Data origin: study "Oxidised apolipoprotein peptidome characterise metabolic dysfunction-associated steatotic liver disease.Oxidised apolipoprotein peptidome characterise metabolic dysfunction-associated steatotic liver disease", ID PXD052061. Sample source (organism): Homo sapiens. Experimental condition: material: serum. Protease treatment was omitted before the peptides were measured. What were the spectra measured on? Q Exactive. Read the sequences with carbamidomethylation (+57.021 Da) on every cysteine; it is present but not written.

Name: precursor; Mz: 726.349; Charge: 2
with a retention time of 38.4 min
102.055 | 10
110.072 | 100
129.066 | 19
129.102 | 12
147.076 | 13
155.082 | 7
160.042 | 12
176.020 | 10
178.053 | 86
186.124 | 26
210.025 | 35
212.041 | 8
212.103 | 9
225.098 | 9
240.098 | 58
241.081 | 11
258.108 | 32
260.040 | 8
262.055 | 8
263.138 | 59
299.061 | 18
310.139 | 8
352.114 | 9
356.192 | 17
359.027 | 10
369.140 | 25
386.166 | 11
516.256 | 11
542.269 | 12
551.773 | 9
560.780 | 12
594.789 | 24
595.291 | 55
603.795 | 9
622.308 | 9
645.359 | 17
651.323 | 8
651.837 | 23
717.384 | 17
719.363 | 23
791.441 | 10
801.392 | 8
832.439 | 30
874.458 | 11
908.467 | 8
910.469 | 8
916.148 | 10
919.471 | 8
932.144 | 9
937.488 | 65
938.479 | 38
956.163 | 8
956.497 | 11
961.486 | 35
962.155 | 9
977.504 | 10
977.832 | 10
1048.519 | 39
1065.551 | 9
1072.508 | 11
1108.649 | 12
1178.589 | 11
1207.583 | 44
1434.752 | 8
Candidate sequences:
1. EQEQPLGQWHLS, good
Bond coverage: 5 of 11; Protein: Sulfhydryl oxidase 1 (QSOX1, O00391); Taxon: Homo sapiens; Precursor neutral mass: 1450.683 Da
Interpreted peaks: 356.192 (y3), 542.269 (y4), 937.488 (y8), 1065.551 (y9), 258.108 (b2), 919.471 (y8-18), 1048.519 (y9-17), 240.098 (b2-18), 241.081 (b2-17), 369.140 (b3-18), 102.055 (a1), 386.166 (internal-QEQ), 719.363 (internal-PLGQWH), 110.072 (immonium H)